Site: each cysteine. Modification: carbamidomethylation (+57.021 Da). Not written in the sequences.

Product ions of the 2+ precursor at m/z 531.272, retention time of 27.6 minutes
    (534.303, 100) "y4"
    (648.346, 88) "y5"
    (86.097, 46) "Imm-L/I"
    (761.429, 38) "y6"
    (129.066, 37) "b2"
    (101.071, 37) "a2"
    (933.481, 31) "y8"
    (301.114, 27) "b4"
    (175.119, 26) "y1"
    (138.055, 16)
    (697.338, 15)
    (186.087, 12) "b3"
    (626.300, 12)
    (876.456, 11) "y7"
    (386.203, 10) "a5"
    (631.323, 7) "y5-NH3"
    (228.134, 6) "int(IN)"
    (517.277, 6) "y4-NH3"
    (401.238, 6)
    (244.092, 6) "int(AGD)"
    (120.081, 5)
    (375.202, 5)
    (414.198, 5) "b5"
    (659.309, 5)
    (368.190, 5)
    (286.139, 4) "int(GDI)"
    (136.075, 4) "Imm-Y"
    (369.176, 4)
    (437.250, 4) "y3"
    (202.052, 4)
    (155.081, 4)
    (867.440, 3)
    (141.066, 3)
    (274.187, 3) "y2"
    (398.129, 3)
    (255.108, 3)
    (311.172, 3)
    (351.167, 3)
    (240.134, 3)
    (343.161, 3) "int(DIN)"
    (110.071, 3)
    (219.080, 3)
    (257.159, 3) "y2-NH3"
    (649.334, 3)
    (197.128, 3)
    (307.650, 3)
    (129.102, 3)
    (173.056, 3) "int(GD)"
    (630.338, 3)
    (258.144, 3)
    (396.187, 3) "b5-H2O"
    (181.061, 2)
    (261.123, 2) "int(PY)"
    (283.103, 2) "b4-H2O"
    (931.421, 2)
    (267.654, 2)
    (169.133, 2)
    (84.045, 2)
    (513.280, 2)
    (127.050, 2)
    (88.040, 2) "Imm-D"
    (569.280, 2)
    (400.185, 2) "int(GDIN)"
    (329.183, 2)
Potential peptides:
#1 GAGDINPYVR (confident, 99%)
Mods: none | Calculated monoisotopic mass: 1060.5302 Da | Cleavages seen: 8 of 9 | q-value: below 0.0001 | Neutral mass: 1060.529 Da
Likely also present: AM[Oxidation]EDFNGLAGGHAER (3+), giving b2 at 219.08, y5 at 569.28, y6 at 626.30, y7 at 697.34, y9 at 867.44

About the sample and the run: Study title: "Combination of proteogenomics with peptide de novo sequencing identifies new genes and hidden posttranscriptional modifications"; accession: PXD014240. The sample was sourced from Sordaria macrospora. Sample details: strain: R19027 (wild type); genotype: wild type; genome: PRJNA391581; material: mycelium; time: 7 days; medium: BMM liquid medium; method: trypsin digestion, pH 8. Proteolysis: trypsin.